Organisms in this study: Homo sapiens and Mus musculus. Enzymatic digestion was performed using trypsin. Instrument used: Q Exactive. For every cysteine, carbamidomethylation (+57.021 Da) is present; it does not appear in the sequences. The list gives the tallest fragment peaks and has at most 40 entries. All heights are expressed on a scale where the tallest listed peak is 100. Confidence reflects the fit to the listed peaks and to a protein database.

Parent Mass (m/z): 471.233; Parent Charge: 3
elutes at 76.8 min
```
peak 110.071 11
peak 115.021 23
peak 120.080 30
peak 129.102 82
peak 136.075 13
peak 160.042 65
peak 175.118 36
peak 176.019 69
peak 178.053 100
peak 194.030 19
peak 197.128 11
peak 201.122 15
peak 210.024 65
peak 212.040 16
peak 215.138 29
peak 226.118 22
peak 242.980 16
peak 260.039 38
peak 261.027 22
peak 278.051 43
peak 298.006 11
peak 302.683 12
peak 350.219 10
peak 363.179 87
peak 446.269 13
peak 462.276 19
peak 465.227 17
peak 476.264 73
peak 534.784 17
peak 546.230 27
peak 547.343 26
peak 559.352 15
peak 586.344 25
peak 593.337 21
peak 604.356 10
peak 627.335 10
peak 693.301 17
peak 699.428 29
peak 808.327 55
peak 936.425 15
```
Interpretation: MREEFDKIGMR, 0.99
Modified residues: none
Monoisotopic mass: 1410.6748 Da
Annotated peaks:
120.080,immonium F
175.118,y1
302.683,y5^2
363.179,y3
465.227,precursor-H2O^3
476.264,y4
546.230,b4
604.356,y5
693.301,b5
808.327,b6
936.425,b7